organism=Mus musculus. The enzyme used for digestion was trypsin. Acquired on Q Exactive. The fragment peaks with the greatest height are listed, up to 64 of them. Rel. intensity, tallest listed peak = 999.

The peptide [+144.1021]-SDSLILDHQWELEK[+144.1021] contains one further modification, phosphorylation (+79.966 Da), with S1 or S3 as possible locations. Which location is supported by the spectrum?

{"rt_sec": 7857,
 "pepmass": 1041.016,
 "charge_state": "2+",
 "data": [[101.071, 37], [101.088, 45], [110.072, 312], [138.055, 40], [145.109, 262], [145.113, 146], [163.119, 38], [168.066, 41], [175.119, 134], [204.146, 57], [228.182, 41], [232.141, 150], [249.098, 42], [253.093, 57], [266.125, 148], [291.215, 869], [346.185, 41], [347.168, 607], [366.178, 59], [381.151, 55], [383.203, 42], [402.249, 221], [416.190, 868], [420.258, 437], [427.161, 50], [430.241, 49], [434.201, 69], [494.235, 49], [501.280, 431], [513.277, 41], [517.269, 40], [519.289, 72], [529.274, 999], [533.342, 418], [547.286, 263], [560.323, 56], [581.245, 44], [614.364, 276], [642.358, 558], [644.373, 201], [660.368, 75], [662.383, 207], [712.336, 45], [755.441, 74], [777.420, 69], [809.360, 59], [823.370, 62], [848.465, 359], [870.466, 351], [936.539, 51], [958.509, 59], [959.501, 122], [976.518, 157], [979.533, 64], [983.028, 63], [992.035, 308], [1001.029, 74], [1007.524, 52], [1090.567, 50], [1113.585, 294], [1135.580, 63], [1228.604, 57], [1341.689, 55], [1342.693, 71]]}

The modification is assigned to S3: [+144.1021]-SDS[+79.9663]LILDHQWELEK[+144.1021]. The fragment evidence, b1 at 232.141 and b2 at 347.168, agrees with S3 but not with S1.

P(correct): 99%
Matched peaks: 101.071 [imm. Q], 110.072 [imm. H], 145.109 [cleaved tag], 204.146 [a1], 232.141 [b1], 253.093 [int(DH)], 266.125 [int(HQ)], 291.215 [y1], 347.168 [b2], 366.178 [int(LDH)], 381.151 [int(DHQ)], 402.249 [y2-18], 416.190 [b3-98], 420.258 [y2], 494.235 [int(LDHQ)], 529.274 [b4-98], 533.342 [y3], 581.245 [int(HQWE)], 642.358 [b5-98], 644.373 [y4-18], 662.383 [y4], 755.441 [b6-98], 848.465 [y5], 870.466 [b7-98], 958.509 [y6-18], 959.501 [y6-17], 976.518 [y6], 992.035 [precursor-98^2], 1007.524 [b8-98], 1113.585 [y7], 1135.580 [b9-98], 1228.604 [y8], 1341.689 [y9], 1342.693 [y9+i]